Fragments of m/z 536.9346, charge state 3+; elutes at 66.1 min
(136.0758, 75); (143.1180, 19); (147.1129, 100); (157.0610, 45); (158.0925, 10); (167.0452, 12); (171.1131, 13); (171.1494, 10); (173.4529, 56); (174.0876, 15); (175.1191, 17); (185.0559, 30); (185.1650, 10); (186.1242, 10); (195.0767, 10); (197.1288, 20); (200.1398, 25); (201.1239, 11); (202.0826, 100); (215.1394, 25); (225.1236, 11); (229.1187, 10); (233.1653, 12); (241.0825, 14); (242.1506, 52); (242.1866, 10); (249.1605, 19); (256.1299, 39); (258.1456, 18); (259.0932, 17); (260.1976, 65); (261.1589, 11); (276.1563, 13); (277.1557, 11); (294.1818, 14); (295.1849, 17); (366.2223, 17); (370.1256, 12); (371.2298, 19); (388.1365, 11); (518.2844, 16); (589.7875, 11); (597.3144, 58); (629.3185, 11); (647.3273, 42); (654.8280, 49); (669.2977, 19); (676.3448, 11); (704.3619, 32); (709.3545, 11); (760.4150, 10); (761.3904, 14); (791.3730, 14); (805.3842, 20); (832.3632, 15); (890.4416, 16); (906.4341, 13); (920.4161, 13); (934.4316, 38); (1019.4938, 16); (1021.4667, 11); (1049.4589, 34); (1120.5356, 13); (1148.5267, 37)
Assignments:
* 147.1129 = y1
* 260.1976 = y2
* 518.2844 = y4
* 647.3273 = y5
* 760.4150 = y6
* 597.3144 = y9++
* 654.8280 = y10++
* 704.3619 = y11++
* 761.3904 = y12++
* 202.0826 = b2
* 242.1866 = y2-H2O
* 371.2298 = y3-H2O
* 629.3185 = y5-H2O
* 185.0559 = b2-NH3
* 669.2977 = b6-NH3
* 832.3632 = b7-NH3
* 174.0876 = a2
* 241.0825 = internal EE-H2O
* 249.1605 = internal YI-CO
* 259.0932 = internal EE
* 277.1557 = internal YI
* 370.1256 = internal EEE-H2O
* 388.1365 = internal EEE
* 136.0758 = Imm-Y
Ranking:
#1 SNVDNRYIEEELK 99%
Modified residues: none
Theoretical neutral mass: 1607.7791 Da
Matched intensity: 50%
Bond coverage: 9 of 12
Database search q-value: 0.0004
Species: Fusobacterium nucleatum
Order taken from the database: N5-Y7

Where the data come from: Taxonomy: Fusobacterium nucleatum subsp. nucleatum ATCC 23726. Proteins were proteolysed with trypsin. The fragmentation method was HCD, and the measurements were made on Orbitrap Fusion.